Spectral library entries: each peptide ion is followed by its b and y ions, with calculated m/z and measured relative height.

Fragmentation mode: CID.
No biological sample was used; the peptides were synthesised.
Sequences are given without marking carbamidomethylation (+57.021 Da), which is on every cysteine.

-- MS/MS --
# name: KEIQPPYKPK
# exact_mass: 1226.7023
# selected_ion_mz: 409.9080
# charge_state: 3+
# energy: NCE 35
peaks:
147.113	3 [y1+]
244.166	5 [y2+]
250.147	5 [b4++]
258.145	3 [b2+]
268.166	3 [y4++]
298.674	2 [b5++]
316.692	4 [y5++]
365.218	59 [y6++]
371.229	17 [b3+]
372.261	10 [y3+]
429.248	2 [y7++]
485.790	9 [y8++]
492.779	2 [b8++]
499.287	29 [b4+]
535.324	16 [y4+]
541.306	49 [b9++]
550.311	100 [y9++]
596.340	4 [b5+]
632.377	47 [y5+]
729.429	39 [y6+]
856.456	1 [b7+]
857.488	2 [y7+]

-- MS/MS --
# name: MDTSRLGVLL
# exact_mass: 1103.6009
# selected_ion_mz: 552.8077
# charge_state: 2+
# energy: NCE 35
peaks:
245.186	31 [y2+]
247.075	9 [b2+]
344.254	2 [y3+]
348.122	3 [b3+]
401.276	3 [y4+]
429.774	7 [y8++]
430.718	15 [b8++]
435.154	5 [b4+]
487.287	100 [y9++]
514.360	12 [y5+]
591.255	14 [b5+]
670.461	3 [y6+]
704.340	11 [b6+]
757.493	8 [y7+]
761.361	9 [b7+]
858.541	19 [y8+]
860.429	69 [b8+]
973.514	19 [b9+]

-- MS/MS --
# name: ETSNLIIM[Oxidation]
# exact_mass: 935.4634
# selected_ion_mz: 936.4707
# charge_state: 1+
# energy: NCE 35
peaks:
279.137	8 [y2+]
392.221	15 [y3+]
505.305	6 [y4+]
545.257	25 [b5+]
619.348	8 [y5+]
658.341	100 [b6+]
706.380	8 [y6+]
771.425	76 [b7+]

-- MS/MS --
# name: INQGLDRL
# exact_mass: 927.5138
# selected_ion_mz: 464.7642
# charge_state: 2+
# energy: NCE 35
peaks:
228.134	44 [b2+]
288.203	15 [y2+]
351.201	24 [y6++]
356.193	30 [b3+]
399.217	23 [b7++]
403.230	37 [y3+]
408.222	37 [y7++]
413.214	8 [b4+]
516.314	15 [y4+]
526.298	8 [b5+]
573.336	100 [y5+]
641.325	5 [b6+]
701.394	96 [y6+]
797.426	5 [b7+]
815.437	18 [y7+]

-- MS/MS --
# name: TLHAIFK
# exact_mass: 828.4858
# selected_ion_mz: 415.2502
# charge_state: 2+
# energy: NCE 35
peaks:
147.113	4 [y1+]
215.139	20 [b2+]
294.181	7 [y2+]
308.184	94 [y5++]
352.198	11 [b3+]
364.726	10 [y6++]
407.265	6 [y3+]
423.235	3 [b4+]
478.302	21 [y4+]
536.319	6 [b5+]
615.361	100 [y5+]
683.388	12 [b6+]
728.445	1 [y6+]

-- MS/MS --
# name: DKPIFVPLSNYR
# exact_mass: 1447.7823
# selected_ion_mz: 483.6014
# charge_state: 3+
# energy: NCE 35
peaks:
338.182	1 [y2+]
350.705	17 [b6++]
375.201	100 [y6++]
399.231	8 [b7++]
424.735	4 [y7++]
452.225	3 [y3+]
455.773	6 [b8++]
499.289	1 [b9++]
539.257	9 [y4+]
601.334	16 [b5+]
603.338	2 [y10++]
652.341	3 [y5+]
700.403	37 [b6+]
749.394	23 [y6+]

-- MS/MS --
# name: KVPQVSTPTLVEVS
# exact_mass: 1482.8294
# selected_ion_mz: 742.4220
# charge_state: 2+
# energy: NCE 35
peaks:
325.223	2 [b3+]
334.161	2 [y3+]
433.229	1 [y4+]
526.311	2 [b10++]
552.350	6 [b5+]
575.845	8 [b11++]
639.382	7 [b6+]
640.366	51 [b12++]
689.901	100 [b13++]
845.461	2 [y8+]
932.494	3 [y9+]
938.531	2 [b9+]
1051.615	6 [b10+]
1150.683	15 [b11+]
1256.673	6 [y12+]
1279.726	7 [b12+]

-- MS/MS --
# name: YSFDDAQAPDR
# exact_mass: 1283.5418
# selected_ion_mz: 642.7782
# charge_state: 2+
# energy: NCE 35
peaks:
251.103	13 [b2+]
290.146	2 [y2+]
329.169	1 [y6++]
386.683	4 [y7++]
387.199	87 [y3+]
398.171	3 [b3+]
458.236	100 [y4+]
513.198	20 [b4+]
517.731	59 [y9++]
561.247	10 [y10++]
586.294	42 [y5+]
628.225	27 [b5+]
657.331	30 [y6+]
699.262	11 [b6+]
772.358	37 [y7+]
827.321	33 [b7+]
887.385	43 [y8+]
898.358	38 [b8+]
1034.454	53 [y9+]
1110.438	4 [b10+]
1121.486	9 [y10+]

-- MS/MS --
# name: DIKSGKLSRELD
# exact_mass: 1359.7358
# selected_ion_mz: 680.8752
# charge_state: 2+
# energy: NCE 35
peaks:
247.129	1 [y2+]
357.213	3 [b3+]
415.243	5 [b8++]
444.245	7 [b4+]
459.256	3 [y8++]
493.293	4 [b9++]
501.267	7 [b5+]
502.772	11 [y9++]
532.273	5 [y4+]
557.814	17 [b10++]
566.820	55 [y10++]
614.356	64 [b11++]
619.305	18 [y5+]
623.362	100 [y11++]
629.362	8 [b6+]
732.389	18 [y6+]
742.446	6 [b7+]
829.478	3 [b8+]
860.484	6 [y7+]
917.505	22 [y8+]
985.579	2 [b9+]
1004.537	44 [y9+]
1114.621	2 [b10+]
1132.632	4 [y10+]

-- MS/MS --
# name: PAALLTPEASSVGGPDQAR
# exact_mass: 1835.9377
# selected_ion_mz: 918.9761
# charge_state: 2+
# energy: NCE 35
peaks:
353.218	8 [b4+]
374.215	2 [y3+]
466.302	12 [b5+]
522.757	2 [y11++]
567.350	19 [b6+]
586.294	3 [y5+]
635.805	2 [y13++]
643.316	8 [y6+]
686.329	2 [y14++]
700.337	27 [y7+]
793.445	2 [b8+]
799.406	8 [y8+]
834.931	3 [y17++]
864.483	6 [b9+]
886.438	12 [y9+]
951.515	3 [b10+]
973.470	9 [y10+]
1038.547	3 [b11+]
1044.507	6 [y11+]
1137.615	7 [b12+]
1173.549	3 [y12+]
1194.636	3 [b13+]
1251.658	2 [b14+]
1270.602	100 [y13+]
1371.650	33 [y14+]
1463.738	2 [b16+]
1484.734	10 [y15+]
1597.818	1 [y16+]
1662.833	1 [b18+]

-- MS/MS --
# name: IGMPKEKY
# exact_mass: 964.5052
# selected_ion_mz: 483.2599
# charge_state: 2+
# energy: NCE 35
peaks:
171.113	6 [b2+]
182.081	19 [y1+]
284.160	2 [y4++]
302.153	6 [b3+]
310.176	7 [y2+]
332.687	9 [y5++]
392.723	17 [b7++]
398.207	38 [y6++]
399.206	2 [b4+]
426.718	56 [y7++]
439.219	6 [y3+]
527.301	2 [b5+]
567.314	3 [y4+]
656.344	8 [b6+]
664.366	100 [y5+]
784.439	27 [b7+]
795.407	9 [y6+]
852.428	21 [y7+]

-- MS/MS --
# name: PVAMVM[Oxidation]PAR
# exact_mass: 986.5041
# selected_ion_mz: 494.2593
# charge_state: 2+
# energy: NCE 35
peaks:
175.119	3 [y1+]
197.128	26 [b2+]
268.166	13 [b3+]
343.209	23 [y3+]
360.680	1 [y6++]
396.199	6 [y7++]
399.206	12 [b4+]
445.733	3 [y8++]
490.244	2 [y4+]
589.313	20 [y5+]
645.310	15 [b6+]
720.353	23 [y6+]
742.363	2 [b7+]
791.390	100 [y7+]
813.400	2 [b8+]
890.459	6 [y8+]